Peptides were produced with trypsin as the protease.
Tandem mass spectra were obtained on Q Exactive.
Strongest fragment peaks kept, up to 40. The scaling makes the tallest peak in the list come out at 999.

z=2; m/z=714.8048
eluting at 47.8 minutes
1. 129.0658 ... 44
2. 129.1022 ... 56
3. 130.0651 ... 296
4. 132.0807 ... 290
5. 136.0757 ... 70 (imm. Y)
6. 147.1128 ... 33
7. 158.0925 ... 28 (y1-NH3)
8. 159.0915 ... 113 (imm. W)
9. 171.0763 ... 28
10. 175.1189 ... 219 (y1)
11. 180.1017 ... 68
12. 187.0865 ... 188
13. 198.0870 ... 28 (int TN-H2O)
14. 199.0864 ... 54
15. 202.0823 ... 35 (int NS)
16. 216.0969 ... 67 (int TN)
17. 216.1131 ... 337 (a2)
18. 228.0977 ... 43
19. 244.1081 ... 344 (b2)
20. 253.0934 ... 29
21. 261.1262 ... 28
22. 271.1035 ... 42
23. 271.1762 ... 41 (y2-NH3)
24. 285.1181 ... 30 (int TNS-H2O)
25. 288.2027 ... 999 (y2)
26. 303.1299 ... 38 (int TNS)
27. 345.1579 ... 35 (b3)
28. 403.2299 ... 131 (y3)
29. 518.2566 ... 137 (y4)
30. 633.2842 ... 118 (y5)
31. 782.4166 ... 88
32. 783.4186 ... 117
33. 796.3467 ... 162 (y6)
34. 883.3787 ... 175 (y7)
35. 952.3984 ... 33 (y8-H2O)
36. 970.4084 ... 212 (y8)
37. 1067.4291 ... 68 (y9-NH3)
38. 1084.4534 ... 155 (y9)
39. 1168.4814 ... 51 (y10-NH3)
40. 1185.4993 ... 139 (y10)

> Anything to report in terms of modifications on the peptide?
No, none to report.

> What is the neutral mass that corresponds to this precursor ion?
Applying (m/z − 1.00728) × 2 yields 1427.595 Da.

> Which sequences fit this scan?
GWTNSSYDDDIR, secure, 99%